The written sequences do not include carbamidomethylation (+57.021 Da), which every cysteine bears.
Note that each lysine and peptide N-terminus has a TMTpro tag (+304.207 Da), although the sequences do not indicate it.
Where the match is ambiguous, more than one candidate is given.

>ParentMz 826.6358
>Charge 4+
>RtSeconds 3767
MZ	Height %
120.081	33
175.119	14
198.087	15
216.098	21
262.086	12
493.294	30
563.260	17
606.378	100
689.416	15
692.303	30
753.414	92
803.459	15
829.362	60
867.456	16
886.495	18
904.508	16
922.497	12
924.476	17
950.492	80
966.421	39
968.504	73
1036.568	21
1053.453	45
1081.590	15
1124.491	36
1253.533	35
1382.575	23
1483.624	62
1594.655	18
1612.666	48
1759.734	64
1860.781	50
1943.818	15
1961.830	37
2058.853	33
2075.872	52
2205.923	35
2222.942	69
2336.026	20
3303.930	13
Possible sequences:
  STLM[Oxidation]NTLFNTTFETEEASHHEECVR (confidence 99%)
PTMs: oxidation on M4 | Calculated monoisotopic mass: 3302.5144 Da | Precursor mass error: -0.1 ppm | Bond coverage: 21 of 24 | Taxon: Rattus norvegicus | Observed mass: 3302.514 Da | Order not shown by the fragments: S1-T2, E22-V24
Assigned peaks: {"imm(F)": 120.08, "y1": 175.12, "int NT-H2O": 198.09, "int NT": 216.10, "int M[Oxidation]N": 262.09, "b2": 493.29, "y4": 563.26, "b3": 606.38, "b4-CH4SO": 689.42, "y5": 692.30, "b4": 753.41, "b5-CH4SO": 803.46, "y6": 829.36, "b5": 867.46, "b6-CH4SO": 904.51, "b6-H2O": 950.49, "y7": 966.42, "b6": 968.50, "y8": 1053.45, "b7": 1081.59, "y9": 1124.49, "y10": 1253.53, "y11": 1382.58, "y12": 1483.62, "y13-H2O": 1594.66, "y13": 1612.67, "y14": 1759.73, "y15": 1860.78, "y16-H2O": 1943.82, "y16": 1961.83, "y17-NH3": 2058.85, "y17": 2075.87, "y18-NH3": 2205.92, "y18": 2222.94, "y19": 2336.03}

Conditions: The sample was prepared from Rattus norvegicus. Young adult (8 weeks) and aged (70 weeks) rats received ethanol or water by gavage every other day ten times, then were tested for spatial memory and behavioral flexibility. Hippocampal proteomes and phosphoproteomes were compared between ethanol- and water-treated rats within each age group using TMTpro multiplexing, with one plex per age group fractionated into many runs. Sample conditions: material: hippocampus; time: young adult (8 weeks old at start); tmt mix: ethanol gavage and water gavage rats; fraction: 22. enzyme=trypsin. These spectra were measured on Q Exactive HF.